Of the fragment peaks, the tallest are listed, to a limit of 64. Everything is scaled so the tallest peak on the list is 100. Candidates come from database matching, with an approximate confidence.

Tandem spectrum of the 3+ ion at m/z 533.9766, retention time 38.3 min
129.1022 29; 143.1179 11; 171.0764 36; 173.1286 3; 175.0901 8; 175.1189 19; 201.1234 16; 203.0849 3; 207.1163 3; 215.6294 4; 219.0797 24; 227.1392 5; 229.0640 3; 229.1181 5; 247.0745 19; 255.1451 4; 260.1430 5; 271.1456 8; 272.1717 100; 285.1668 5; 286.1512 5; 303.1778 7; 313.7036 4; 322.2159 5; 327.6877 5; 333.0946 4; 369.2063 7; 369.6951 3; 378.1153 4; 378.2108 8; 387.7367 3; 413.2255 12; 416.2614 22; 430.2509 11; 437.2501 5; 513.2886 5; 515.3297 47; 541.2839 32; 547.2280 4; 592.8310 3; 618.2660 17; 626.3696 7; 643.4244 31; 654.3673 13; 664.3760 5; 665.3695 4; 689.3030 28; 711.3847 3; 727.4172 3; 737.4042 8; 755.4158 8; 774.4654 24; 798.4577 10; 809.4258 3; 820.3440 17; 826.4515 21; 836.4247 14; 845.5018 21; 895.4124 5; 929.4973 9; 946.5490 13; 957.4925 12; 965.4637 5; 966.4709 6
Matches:
  RQQQLTAMKVLQR, possible, 50%
  RQQQLTAMKVIQR, possible, 50%
Mass alone cannot separate the I and L versions.
Observed mass: 1598.908 Da
What each peak is (top candidate):
* 515.3297 = y4
* 541.2839 = b4
* 643.4244 = y5
* 774.4654 = y6
* 416.2614 = y3
* 845.5018 = y7
* 826.4515 = b7
* 175.1189 = y1
* 946.5490 = y8
* 654.3673 = b5
* 413.2255 = b3
* 957.4925 = b8
* 430.2509 = int. AMKV
* 798.4577 = a7
* 929.4973 = a8
* 737.4042 = b6-H2O
* 378.2108 = b6++
* 755.4158 = b6
* 271.1456 = b4++
* 175.0901 = int. AM-CO
* 369.2063 = b6-H2O++
* 626.3696 = a5
* 303.1778 = y2
* 285.1668 = b2
* 322.2159 = y5++
* 327.6877 = b5++
* 513.2886 = a4
* 286.1512 = y2-NH3
* 260.1430 = int. MK
* 313.7036 = y5-NH3++
* 387.7367 = y6++
* 369.6951 = b6-NH3++
* 592.8310 = b10++
* 727.4172 = a6
* 809.4258 = b7-NH3
* 207.1163 = b3++
* 203.0849 = int. AM

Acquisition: Species sampled: Homo sapiens. Conditions of this sample: clinical group: histologically normal; time: adult; material: gallbladder; extract: basic reversed-phase peptide fractionation; method: basic reversed-phase fractionation, LTQ Orbitrap Elite; fraction: 18. Proteolytic enzyme: trypsin. How were the ions fragmented? By HCD.